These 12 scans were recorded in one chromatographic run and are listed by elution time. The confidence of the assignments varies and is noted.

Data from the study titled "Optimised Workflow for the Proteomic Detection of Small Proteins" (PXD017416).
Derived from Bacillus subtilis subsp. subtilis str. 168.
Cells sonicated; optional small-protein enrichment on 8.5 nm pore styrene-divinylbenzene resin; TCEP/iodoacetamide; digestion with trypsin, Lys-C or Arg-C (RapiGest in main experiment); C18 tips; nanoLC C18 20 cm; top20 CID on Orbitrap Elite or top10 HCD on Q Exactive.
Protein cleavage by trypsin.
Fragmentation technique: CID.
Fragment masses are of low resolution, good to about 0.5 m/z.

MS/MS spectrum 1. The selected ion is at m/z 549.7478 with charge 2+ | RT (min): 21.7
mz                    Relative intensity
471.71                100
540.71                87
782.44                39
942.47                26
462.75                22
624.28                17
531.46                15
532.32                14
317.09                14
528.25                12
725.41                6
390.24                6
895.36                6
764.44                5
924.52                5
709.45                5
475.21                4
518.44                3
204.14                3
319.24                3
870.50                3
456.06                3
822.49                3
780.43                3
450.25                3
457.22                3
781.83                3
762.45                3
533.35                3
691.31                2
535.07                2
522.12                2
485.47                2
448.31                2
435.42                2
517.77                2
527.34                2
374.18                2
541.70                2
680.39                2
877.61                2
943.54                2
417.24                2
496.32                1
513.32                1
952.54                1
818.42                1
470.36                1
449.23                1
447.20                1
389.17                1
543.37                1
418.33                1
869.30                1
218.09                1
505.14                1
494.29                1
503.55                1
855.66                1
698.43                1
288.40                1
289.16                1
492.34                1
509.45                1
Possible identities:
- GVC[+57.0215]GTAYAN[+0.9840]GK, probability 99%
Modifications: carbamidomethylation on C3 and deamidation on N9 | Chemical formula: C45H71N13O17S
Assigned peaks: 204.14 y2 | 317.09 b3 | 319.24 y3 | 390.24 y4 | 462.75 y9-H2O^2 | 471.71 y9^2 | 475.21 b5 | 528.25 b6-H2O | 540.71 parent-H2O^2 | 624.28 y6 | 691.31 b7-H2O | 709.45 b7 | 725.41 y7 | 762.45 b8-H2O | 764.44 y8-H2O | 780.43 b8 | 782.44 y8 | 895.36 b9 | 942.47 y9 | 943.54 y9 isotope

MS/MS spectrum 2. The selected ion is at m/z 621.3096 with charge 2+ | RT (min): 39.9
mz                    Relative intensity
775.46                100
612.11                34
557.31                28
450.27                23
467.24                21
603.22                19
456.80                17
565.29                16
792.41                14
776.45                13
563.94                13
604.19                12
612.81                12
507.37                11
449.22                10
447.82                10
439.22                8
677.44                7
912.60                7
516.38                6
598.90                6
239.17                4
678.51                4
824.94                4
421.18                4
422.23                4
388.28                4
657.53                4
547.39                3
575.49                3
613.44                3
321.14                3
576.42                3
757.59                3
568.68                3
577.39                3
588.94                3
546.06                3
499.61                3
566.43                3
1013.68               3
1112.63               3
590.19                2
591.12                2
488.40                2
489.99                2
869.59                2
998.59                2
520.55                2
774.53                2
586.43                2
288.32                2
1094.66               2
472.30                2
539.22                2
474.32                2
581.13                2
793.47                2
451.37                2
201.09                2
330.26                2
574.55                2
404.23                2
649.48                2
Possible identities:
- DITHPIN[+0.9840]SSTR, probability 98%
Modifications: deamidation on N7 | Chemical formula: C51H84N16O20
Assigned peaks: 439.22 a4 | 447.82 y8-H2O^2 | 449.22 b4-H2O | 450.27 y4 | 451.37 y4 isotope | 456.80 y8^2 | 467.24 b4 | 507.37 y9^2 | 563.94 y10^2 | 565.29 y5 | 566.43 y5 isotope | 612.11 parent-H2O^2 | 677.44 b6 | 774.53 b7-H2O | 775.46 y7 | 776.45 y7 isotope | 792.41 b7 | 793.47 b7 isotope | 912.60 y8 | 1013.68 y9

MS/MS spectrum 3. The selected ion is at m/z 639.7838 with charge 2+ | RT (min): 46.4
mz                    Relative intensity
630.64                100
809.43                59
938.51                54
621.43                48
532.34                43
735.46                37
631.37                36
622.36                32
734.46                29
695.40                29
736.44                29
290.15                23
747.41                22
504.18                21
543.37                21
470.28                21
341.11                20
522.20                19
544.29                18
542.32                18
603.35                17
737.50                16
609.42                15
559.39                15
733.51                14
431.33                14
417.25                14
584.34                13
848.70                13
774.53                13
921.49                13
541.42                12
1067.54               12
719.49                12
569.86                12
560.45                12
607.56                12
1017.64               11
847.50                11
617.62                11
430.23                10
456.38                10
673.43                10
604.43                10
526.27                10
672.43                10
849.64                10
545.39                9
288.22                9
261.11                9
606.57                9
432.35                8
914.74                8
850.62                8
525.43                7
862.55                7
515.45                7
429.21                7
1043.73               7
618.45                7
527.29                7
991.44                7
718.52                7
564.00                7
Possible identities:
- [+26.0157]-GGAEENYDELR, probability 90%
Modifications: an acetaldehyde adduct on the N-terminus
Assigned peaks: 288.22 y2 | 341.11 b4 | 417.25 y3 | 470.28 b5 | 515.45 y4-NH3 | 525.43 y8-H2O^2 | 532.34 y4 | 569.86 y9^2 | 584.34 b6 | 630.64 parent-H2O^2 | 695.40 y5 | 747.41 b7 | 809.43 y6 | 862.55 b8 | 921.49 y7-NH3 | 938.51 y7 | 991.44 b9 | 1067.54 y8

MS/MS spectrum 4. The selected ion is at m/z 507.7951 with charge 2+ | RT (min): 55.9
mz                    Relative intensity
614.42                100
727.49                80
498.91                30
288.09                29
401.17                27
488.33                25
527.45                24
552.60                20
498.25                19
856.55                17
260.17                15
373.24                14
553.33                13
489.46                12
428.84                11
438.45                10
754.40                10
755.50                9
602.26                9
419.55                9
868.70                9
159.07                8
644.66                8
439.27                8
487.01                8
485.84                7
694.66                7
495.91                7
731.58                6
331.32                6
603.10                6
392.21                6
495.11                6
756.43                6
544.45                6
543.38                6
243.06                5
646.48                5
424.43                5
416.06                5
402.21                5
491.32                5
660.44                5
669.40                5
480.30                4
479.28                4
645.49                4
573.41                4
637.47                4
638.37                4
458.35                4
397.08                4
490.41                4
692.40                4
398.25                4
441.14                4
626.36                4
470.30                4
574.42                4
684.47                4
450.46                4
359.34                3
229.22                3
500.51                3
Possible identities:
- TGEISPVALK, probability 99%
Modifications: none | Chemical formula: C45H79N11O15
Assigned peaks: 159.07 b2 | 260.17 y2 or a3 | 288.09 b3 | 331.32 y3 | 373.24 a4 | 401.17 b4 | 402.21 b4 isotope | 428.84 y8^2 | 470.30 b5-H2O | 488.33 b5 | 498.91 parent-H2O^2 | 527.45 y5 | 614.42 y6 | 684.47 b7 | 727.49 y7 | 856.55 y8 | 868.70 b9

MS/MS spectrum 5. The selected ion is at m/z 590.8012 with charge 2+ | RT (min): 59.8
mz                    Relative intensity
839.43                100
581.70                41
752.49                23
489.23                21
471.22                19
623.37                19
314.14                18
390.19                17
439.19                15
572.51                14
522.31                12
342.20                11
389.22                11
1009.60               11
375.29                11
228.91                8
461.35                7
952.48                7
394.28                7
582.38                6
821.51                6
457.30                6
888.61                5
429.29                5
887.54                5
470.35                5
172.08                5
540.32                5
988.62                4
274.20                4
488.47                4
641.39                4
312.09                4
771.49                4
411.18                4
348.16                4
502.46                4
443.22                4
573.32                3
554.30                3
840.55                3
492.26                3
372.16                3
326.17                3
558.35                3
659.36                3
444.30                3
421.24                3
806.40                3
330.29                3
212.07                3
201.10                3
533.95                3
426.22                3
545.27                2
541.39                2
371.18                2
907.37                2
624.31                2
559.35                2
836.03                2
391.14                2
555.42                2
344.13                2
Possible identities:
- [+57.0215]-GGGISETFTVR, probability 85%
- another sequence or form, probability 15%
Modifications: carbamidomethylation on the N-terminus | Chemical formula: C50H81N15O18
Assigned peaks: 172.08 b2 | 201.10 a3 | 274.20 y2 | 314.14 a4 | 342.20 b4 | 375.29 y3 | 411.18 b5-H2O | 429.29 b5 | 522.31 y4 | 540.32 b6-H2O | 558.35 b6 | 581.70 parent-H2O^2 | 623.37 y5 | 624.31 y5 isotope | 641.39 b7-H2O | 659.36 b7 | 752.49 y6 | 806.40 b8 | 821.51 y7-H2O | 839.43 y7 | 840.55 y7 isotope | 907.37 b9 | 952.48 y8 | 1009.60 y9

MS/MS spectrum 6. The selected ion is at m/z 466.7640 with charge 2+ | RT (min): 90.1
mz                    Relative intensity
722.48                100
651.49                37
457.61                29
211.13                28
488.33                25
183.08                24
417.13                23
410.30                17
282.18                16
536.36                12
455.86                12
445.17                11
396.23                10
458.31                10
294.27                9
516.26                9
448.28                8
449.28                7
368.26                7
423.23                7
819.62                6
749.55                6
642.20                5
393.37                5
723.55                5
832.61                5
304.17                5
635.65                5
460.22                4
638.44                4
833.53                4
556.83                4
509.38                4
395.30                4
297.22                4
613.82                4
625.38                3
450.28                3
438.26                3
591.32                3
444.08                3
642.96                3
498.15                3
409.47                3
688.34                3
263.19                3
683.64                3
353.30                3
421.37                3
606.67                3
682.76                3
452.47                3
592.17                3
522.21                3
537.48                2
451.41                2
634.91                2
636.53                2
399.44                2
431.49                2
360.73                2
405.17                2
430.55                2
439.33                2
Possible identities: unidentified

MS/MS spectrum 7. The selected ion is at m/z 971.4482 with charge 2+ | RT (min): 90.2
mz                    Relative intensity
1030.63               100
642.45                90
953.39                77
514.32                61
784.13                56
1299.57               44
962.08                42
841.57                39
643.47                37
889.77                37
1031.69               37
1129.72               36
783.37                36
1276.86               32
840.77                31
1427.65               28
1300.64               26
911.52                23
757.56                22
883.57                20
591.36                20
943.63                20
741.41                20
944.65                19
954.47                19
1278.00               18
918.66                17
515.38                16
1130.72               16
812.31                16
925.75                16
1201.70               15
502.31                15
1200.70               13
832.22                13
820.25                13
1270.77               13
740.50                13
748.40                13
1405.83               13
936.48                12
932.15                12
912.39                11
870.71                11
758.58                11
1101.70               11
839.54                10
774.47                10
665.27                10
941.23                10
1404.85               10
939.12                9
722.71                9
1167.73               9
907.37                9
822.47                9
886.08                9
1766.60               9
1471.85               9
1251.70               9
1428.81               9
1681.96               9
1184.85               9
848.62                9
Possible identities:
- YPDC[+57.0215]EFVSWDKPIER selected as M+1, probability 99%
Modifications: carbamidomethylation on C4 | Chemical formula: C88H125N21O27S
Assigned peaks: 514.32 y4 | 515.38 y4 isotope | 642.45 y5 | 643.47 y5 isotope | 665.27 b5 | 740.50 y6-NH3 | 757.56 y6 | 758.58 y6 isotope | 783.37 y12^2 | 812.31 b6 | 889.77 y14^2 | 911.52 b7 | 912.39 b7 isotope | 943.63 y7 | 962.08 parent-H2O^2 | 1030.63 y8 | 1031.69 y8 isotope | 1129.72 y9 | 1130.72 y9 isotope | 1276.86 y10 | 1278.00 y10 isotope | 1299.57 b10 | 1300.64 b10 isotope | 1405.83 y11 | 1427.65 b11 | 1428.81 b11 isotope

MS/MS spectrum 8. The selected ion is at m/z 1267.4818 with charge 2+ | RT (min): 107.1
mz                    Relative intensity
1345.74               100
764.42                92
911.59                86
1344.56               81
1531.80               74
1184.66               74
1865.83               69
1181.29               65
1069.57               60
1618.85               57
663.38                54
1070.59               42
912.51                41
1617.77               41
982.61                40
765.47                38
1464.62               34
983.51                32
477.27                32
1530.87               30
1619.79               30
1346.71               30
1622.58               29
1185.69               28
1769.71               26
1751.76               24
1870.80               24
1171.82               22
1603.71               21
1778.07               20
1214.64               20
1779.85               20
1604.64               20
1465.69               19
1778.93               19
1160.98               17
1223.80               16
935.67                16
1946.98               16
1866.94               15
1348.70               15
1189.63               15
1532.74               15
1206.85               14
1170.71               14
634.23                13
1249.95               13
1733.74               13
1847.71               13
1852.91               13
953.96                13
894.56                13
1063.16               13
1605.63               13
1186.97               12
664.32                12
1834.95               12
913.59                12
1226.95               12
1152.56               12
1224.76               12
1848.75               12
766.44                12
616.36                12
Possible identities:
- TAGC[+57.0215]DYSC[+57.0215]SWC[+57.0215]DSAFTWDGSAK selected as M+2, probability 99%
Modifications: carbamidomethylation on C4, carbamidomethylation on C8 and carbamidomethylation on C11 | Chemical formula: C106H146N28O39S3
Assigned peaks: 477.27 y5 | 663.38 y6 | 664.32 y6 isotope | 764.42 y7 | 765.47 y7 isotope | 894.56 y8-NH3 | 911.59 y8 | 912.51 y8 isotope | 982.61 y9 | 1063.16 y18-H2O^2 | 1069.57 y10 | 1070.59 y10 isotope | 1184.66 y11 | 1185.69 y11 isotope | 1344.56 y12 | 1530.87 y13 | 1617.77 y14 | 1847.71 y16-NH3 | 1848.75 y16-NH3 isotope

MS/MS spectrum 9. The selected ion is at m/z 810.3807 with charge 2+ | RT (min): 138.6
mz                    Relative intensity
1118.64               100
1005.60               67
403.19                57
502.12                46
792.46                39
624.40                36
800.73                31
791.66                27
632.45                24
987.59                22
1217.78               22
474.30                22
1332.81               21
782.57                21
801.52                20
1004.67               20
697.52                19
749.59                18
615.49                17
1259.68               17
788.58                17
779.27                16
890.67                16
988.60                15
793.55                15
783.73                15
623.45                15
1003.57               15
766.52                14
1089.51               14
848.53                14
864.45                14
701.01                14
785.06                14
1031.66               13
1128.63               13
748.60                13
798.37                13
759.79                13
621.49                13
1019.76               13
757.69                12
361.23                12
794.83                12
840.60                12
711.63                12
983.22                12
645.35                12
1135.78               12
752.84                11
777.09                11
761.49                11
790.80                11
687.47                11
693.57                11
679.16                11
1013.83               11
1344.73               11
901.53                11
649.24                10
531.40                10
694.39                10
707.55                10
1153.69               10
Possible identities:
- [+26.0157]-NFDVLDEETGLADR, probability 90%
Modifications: an acetaldehyde adduct on the N-terminus
Assigned peaks: 361.23 y3 | 403.19 b3 | 474.30 y4 | 502.12 b4 | 531.40 y5 | 615.49 b5 | 632.45 y6 | 761.49 y7 | 890.67 y8 | 987.59 y9-H2O | 1005.60 y9 | 1089.51 b9 | 1118.64 y10 | 1128.63 b10-H2O | 1217.78 y11 | 1259.68 b11 | 1332.81 y12

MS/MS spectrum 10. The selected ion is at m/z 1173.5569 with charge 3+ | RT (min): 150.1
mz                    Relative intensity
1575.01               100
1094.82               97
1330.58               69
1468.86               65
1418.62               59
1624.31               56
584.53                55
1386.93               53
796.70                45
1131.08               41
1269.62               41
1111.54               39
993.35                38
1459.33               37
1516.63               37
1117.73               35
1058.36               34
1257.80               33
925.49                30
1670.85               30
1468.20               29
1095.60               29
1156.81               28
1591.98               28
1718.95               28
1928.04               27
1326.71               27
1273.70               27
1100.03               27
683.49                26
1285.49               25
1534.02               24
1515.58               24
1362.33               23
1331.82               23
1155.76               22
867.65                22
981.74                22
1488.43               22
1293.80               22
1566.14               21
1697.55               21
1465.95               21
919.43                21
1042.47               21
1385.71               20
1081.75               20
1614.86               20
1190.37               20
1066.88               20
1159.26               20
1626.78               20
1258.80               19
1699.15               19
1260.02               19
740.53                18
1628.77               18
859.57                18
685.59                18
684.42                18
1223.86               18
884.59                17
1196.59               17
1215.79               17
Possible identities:
- GQFGHVWIEFEPN[+0.9840]EEGAGFEFENAIVGGVVPR, probability 60%
- GQFGHVWIEFEPNEEGAGFEFEN[+0.9840]AIVGGVVPR, probability 5%
- another sequence or form, probability 35%
Assigned peaks, assuming the first: 584.53 y6 | 683.49 y7 | 796.70 y8 | 867.65 y9 | 925.49 b8 | 981.74 y10 | 993.35 b18^2 | 1058.36 b19-H2O^2 | 1066.88 b19^2 | 1257.80 y12 | 1258.80 y12 isotope | 1269.62 b22^2 | 1326.71 b23^2 | 1330.58 b11 | 1362.33 b24^2 | 1386.93 y13 | 1418.62 b25^2 | 1459.33 b26-H2O^2 | 1468.20 b26^2 | 1534.02 y14 | 1575.01 b29^2 | 1624.31 b30^2 | 1718.95 y17

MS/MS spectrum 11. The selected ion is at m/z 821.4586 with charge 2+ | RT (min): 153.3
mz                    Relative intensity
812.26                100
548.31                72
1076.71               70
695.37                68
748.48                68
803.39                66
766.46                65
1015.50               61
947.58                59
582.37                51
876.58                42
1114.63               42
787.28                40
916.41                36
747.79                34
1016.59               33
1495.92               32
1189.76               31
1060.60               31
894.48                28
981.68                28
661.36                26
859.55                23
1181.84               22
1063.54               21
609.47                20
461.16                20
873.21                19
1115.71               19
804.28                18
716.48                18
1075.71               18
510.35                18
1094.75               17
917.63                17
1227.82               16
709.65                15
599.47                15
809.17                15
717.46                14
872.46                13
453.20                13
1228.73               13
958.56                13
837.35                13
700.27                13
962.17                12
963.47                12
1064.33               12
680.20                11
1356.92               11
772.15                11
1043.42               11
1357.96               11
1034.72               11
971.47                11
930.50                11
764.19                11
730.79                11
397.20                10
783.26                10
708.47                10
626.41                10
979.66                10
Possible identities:
- [+26.0157]-LSLIELAQSISENAK, probability 90%
Modifications: an acetaldehyde adduct on the N-terminus
Assigned peaks: 453.20 b4 | 461.16 y4 | 548.31 y5 | 582.37 b5 | 661.36 y6 | 695.37 b6 | 708.47 y13^2 | 748.48 y7 | 766.46 b7 | 812.26 parent-H2O^2 | 859.55 y8-NH3 | 876.58 y8 | 894.48 b8 | 930.50 y9-NH3 | 947.58 y9 | 963.47 b9-H2O | 981.68 b9 | 1060.60 y10 | 1076.71 b10-H2O | 1094.75 b10 | 1181.84 b11 | 1189.76 y11 | 1495.92 b14

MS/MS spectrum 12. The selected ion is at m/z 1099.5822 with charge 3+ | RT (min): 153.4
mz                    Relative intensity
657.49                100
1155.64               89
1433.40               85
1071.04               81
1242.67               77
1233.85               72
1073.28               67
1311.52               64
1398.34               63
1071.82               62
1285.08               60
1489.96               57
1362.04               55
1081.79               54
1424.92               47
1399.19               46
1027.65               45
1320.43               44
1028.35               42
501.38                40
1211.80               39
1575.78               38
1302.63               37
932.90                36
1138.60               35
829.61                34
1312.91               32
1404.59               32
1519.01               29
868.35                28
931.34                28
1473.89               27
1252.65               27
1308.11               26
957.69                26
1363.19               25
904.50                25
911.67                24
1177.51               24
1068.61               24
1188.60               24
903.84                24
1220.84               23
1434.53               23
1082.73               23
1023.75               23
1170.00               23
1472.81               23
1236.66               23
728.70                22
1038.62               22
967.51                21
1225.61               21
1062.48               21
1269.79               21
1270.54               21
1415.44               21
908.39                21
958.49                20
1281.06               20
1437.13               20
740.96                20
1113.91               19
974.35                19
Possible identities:
- GNQMPDDVNALSPQIIIGAQYIQTAGVALGLK selected as M+1, probability 30%
- GNQMPDDVNALSPQ[+0.9840]IIIGAQYIQTAGVALGLK, probability 25%
- GNQMPDDVNALSPQ[+0.9840]IIIGAQYIQTAGVALGIK, probability 25%
- another sequence or form, probability 20%
Assigned peaks, assuming the first: 501.38 y5 | 657.49 y7 | 728.70 y8 | 829.61 y9 | 932.90 b18^2 | 957.69 y10 | 1027.65 y20^2 | 1071.04 y21^2 | 1113.91 b21^2 | 1138.60 b11-NH3 | 1155.64 b11 | 1225.61 b12-NH3 | 1233.85 y12 | 1242.67 b12 | 1269.79 y25^2 | 1285.08 b24^2 | 1311.52 b25-H2O^2 | 1320.43 b25^2 | 1362.04 y13 | 1363.19 y13 isotope | 1398.34 b27^2 | 1433.40 y28^2 | 1489.96 y15 | 1519.01 b30^2 | 1575.78 b31^2